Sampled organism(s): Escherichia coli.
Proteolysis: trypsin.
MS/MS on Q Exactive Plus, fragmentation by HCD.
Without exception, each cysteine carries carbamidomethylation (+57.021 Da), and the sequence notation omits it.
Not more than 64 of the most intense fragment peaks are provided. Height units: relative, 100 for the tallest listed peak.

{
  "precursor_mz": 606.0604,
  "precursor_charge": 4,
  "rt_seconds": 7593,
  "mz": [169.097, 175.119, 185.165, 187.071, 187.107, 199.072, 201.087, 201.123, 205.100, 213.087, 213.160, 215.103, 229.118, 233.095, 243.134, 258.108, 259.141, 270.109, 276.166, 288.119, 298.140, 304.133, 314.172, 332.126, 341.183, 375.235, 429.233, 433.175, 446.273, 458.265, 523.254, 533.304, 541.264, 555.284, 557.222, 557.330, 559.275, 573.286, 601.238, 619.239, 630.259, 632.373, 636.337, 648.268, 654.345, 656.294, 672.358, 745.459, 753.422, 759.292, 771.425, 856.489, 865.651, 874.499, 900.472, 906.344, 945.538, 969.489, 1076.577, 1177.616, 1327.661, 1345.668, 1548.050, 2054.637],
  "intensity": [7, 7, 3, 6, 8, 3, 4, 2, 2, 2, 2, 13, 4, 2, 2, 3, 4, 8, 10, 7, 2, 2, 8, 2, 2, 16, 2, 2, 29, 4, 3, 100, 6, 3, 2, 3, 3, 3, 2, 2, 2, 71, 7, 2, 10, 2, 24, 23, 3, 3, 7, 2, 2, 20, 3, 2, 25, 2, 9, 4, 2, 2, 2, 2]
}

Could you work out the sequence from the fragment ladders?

The precursor sits at m/z 606.0604 with charge 4+, so the neutral mass is 2420.212 Da.

Start at 19.018 (water plus a proton) and follow the y series from the C-terminus:
y1 175.119: +156.101 = R
y2 276.166: +101.047 = T
y3 375.235: +99.069 = V
y4 446.273: +71.038 = A
y5 533.304: +87.031 = S
y6 632.373: +99.069 = V
y7 745.459: +113.086 = L/I
y8 874.499: +129.040 = E
y9 945.538: +71.039 = A
y10 1076.577: +131.039 = M
y11 1177.616: +101.039 = T
Mass difference, last y ion to MH+: 1243.60 = residues not identified by this step

b-ion series, N-terminus onward, starting at 1.007 (a proton):
b2 215.103: +214.096 = a gap that could be D + V
b3 314.172: +99.069 = V
b ion 559.275: +245.103 = a gap that could be M + N
b ion 672.358: +113.083 = L/I
b ion 771.425: +99.067 = V
b ion 900.472: +129.047 = E

From b 900.472, y 1177.616 and the neutral mass: 344.14 = residues not identified by this step

Putting the steps together: (214.096 Da)V(245.103 Da)LVE(344.14 Da)TMAELVSAVTR. This is not a full sequence. Leu and Ile weigh the same, so both are written L.

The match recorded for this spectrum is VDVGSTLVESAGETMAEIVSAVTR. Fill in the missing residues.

Gap 214.096 -> VD (214.095)
Gap 245.103 -> GST (245.101)
Gap 344.14 -> SAGE (344.133)
The peptide's calculated mass is 2420.210 Da.

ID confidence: 99%
Explained peaks: 533.304 [y5] | 632.373 [y6] | 446.273 [y4] | 945.538 [y9] | 672.358 [b7] | 745.459 [y7] | 874.499 [y8] | 375.235 [y3] | 215.103 [b2] | 276.166 [y2] | 654.345 [b7-H2O] | 1076.577 [y10] | 187.107 [a2] | 270.109 [internal ESA-H2O] | 314.172 [b3] | 771.425 [b8] | 175.119 [y1] | 288.119 [internal ESA] | 541.264 [b6-H2O] | 187.071 [internal GE] | 259.141 [y2-NH3] | 229.118 [internal VE] | 1177.616 [y11] | 201.087 [internal AE] | 900.472 [b9] | 559.275 [b6] | 185.165 [internal LV-CO] | 753.422 [b8-H2O] | 258.108 [internal AGE] | 856.489 [y8-H2O] | 201.123 [internal VT] | 213.160 [internal LV] | 433.175 [internal ETMA] | 243.134 [internal EI] | 233.095 [internal TM] | 969.489 [b10-H2O] | 304.133 [internal TMA] | 429.233 [internal LVES] | 332.126 [internal MAE] | 205.100 [internal TM-CO]